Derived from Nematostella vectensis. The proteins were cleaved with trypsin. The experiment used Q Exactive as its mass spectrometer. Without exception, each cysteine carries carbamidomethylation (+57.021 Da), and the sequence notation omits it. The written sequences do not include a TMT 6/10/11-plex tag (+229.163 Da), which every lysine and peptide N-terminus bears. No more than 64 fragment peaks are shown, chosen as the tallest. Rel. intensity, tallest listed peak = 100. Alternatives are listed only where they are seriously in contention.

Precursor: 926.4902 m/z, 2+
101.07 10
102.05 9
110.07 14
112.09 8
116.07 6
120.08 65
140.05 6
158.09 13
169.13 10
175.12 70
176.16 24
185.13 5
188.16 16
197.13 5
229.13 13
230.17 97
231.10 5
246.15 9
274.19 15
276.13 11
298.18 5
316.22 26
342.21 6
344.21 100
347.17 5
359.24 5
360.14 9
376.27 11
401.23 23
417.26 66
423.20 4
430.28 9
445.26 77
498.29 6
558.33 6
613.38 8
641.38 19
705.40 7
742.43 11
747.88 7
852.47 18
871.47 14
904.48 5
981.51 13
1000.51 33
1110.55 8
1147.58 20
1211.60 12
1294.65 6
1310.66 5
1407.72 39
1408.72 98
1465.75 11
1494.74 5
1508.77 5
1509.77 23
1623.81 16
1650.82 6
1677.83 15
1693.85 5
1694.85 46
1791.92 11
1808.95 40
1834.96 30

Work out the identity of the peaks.
101.07 = Imm-Q; 102.05 = Imm-E; 112.09 = Imm-R-NH3; 120.08 = Imm-F; 158.09 = y1-NH3+; 169.13 = int. PV-CO; 175.12 = y1+; 185.13 = int. AL; 197.13 = int. PV; 229.13 = y2-NH3+; 230.17 = whole tag; 231.10 = int. TE; 246.15 = y2+; 276.13 = int. FQ; 298.18 = int. TPV; 316.22 = a1+; 342.21 = y3-NH3+; 344.21 = b1+; 347.17 = int. FQA; 359.24 = y3+; 360.14 = int. TEE; 417.26 = a2+; 423.20 = int. FFQ; 430.28 = y4+; 445.26 = b2+; 558.33 = y5+; 613.38 = a4+; 641.38 = b4+; 705.40 = y6+; 742.43 = b5+; 852.47 = y7+; 871.47 = b6+; 981.51 = y8+; 1000.51 = b7+; 1110.55 = y9+; 1147.58 = b8+; 1211.60 = y10+; 1294.65 = b9+; 1310.66 = y11+; 1407.72 = y12+; 1508.77 = y13+

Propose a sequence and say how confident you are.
{"NTPVTEEFFQALAR": "near certain"}

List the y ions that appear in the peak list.
y1, y2, y3, y4, y5, y6, y7, y8, y9, y10, y11, y12 and y13.

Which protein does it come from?
Conserved oligomeric Golgi complex subunit 6 (NEMVEDRAFT_v1g220028, A7SZM3), residues 151 to 164.

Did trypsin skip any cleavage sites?
Missed sites: 0.

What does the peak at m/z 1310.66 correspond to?
The ion y11+ gives the peak at m/z 1310.66; it corresponds to the last 11 residues (VTEEFFQALAR), charge 1+.